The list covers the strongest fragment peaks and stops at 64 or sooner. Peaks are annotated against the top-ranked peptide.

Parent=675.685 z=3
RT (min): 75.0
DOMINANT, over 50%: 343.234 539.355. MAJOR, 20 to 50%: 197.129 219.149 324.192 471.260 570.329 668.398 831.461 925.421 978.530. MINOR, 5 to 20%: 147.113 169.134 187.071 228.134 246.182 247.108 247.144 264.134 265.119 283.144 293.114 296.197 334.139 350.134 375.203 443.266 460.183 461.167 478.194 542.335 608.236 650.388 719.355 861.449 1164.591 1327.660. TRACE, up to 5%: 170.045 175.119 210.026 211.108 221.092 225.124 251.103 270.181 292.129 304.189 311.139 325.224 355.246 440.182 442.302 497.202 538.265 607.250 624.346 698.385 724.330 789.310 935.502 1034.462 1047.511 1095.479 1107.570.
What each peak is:
mz,ion
147.113,y1
246.182,y2
343.234,y3
442.302,y4
539.355,y5
270.181,y5^2
668.398,y6
831.461,y7
978.530,y8
1107.570,y9
1164.591,y10
1327.660,y11
225.124,b2
324.192,b3
471.260,b4
570.329,b5
698.385,b6
861.449,b7
1047.511,b9
325.224,y3-H2O
650.388,y6-H2O
719.355,y12-H2O^2
197.129,a2
296.197,a3
443.266,a4
542.335,a5
187.071,internal GE
219.149,internal VF-CO
221.092,internal YG
228.134,internal VQ
247.144,internal VF
264.134,internal QY-CO
265.119,internal YE-CO
283.144,internal FY-CO
292.129,internal QY
293.114,internal YE
311.139,internal FY
334.139,internal GEF
350.134,internal YGE
375.203,internal FVQ
440.182,internal EFY
478.194,internal QYGE
497.202,internal YGEF
538.265,internal FVQY
Sequence: [Gln->pyro-Glu]-QLVFVQYGEFYEPVPVK (confidence 99%)
Mods: cyclisation to pyroglutamate on the N-terminus
Chemical formula: C100H141N19O26
Intensity explained: 87%
Backbone bonds with an ion: 15 of 16
Protein match: Slr0793 protein (slr0793, Q55934)
Protein positions: 84-100
Protein's organism: Synechocystis sp.
Order not shown by the fragments: Q1-L2

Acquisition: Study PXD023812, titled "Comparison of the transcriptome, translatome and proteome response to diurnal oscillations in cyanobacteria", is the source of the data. Organism of origin: Synechocystis sp. PCC 6803 substr. GT-I. Recorded for this sample: strain: PCC 6803 substrain GT-I; material: cells; medium: BG-11; setting: turbidostat photobioreactor, artificial day-night light regime, 7% CO2. Cleaved with trypsin. Instrument used: Q Exactive HF. Fragmentation used: HCD.